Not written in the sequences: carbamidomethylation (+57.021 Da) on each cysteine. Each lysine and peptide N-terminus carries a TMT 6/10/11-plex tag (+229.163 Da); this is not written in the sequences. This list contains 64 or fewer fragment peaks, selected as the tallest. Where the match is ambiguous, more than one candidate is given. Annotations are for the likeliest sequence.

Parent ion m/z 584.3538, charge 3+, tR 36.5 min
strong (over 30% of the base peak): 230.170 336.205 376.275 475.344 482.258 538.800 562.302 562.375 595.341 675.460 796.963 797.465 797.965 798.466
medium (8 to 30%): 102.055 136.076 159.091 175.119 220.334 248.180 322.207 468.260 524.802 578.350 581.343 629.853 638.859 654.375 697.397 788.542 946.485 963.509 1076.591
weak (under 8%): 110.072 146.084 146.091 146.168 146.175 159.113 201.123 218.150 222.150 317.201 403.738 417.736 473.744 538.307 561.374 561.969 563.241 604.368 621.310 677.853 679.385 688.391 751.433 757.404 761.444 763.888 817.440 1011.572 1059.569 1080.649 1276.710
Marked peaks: 376.275 = y1 | 475.344 = y2 | 562.375 = y3 | 675.460 = y4 | 788.542 = y5 | 1080.649 = y7 | 222.150 = b2++ | 336.205 = b4++ | 417.736 = b5++ | 963.509 = b6 | 482.258 = b6++ | 1076.591 = b7 | 538.800 = b7++ | 595.341 = b8++ | 1276.710 = b9 | 638.859 = b9++ | 688.391 = b10++ | 654.375 = b4-NH3 | 817.440 = b5-NH3 | 946.485 = b6-NH3 | 473.744 = b6-NH3++ | 1059.569 = b7-NH3 | 629.853 = b9-H2O++ | 679.385 = b10-H2O++ | 578.350 = prec-H2O+++ | 201.123 = int LS | 102.055 = imm. E | 136.076 = imm. Y | 230.170 = cleaved tag
Likeliest peptide: GRVEYEILSVK 99%
Calculated mass: 1750.0395 Da | Share of listed intensity explained: 63% | Cleavages seen: 8 of 10 | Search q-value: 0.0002 | Species: Oceanidesulfovibrio marinus | Observed mass: 1750.040 Da

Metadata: The sample originates from Oceanidesulfovibrio marinus. The protease here was trypsin. Instrument and fragmentation method: Q Exactive Plus, HCD.